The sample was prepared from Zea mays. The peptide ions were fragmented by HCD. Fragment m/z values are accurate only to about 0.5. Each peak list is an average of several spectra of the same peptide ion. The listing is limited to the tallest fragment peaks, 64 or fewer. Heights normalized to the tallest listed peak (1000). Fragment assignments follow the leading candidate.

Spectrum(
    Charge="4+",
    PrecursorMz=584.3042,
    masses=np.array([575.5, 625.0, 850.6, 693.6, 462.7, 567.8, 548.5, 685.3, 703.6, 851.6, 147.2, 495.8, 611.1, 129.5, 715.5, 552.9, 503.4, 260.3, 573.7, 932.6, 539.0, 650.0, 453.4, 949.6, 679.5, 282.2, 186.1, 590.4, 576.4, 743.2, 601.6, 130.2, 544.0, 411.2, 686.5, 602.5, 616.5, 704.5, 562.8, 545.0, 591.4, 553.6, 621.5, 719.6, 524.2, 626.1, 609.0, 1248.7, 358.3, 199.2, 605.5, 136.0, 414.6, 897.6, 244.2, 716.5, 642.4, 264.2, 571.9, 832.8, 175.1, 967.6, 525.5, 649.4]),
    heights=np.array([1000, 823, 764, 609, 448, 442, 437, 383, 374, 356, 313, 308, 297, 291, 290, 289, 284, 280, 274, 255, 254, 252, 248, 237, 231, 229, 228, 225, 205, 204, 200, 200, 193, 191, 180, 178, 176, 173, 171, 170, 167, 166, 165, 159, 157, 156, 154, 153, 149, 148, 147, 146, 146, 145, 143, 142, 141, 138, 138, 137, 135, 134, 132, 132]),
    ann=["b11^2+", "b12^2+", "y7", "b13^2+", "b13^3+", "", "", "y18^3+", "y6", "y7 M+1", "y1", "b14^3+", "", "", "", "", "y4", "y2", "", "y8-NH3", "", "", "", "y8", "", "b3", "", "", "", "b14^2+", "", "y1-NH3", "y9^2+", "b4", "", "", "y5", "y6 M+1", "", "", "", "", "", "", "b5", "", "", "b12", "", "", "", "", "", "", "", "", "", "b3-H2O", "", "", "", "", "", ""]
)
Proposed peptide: SGHELSRPGNNVHVFSLNELK
Estimated confidence: 99%
Formula: C101H160N32O32
Monoisotopic mass: 2333.1876 Da
Intensity explained: 51%
Backbone bonds with an ion: 12 of 20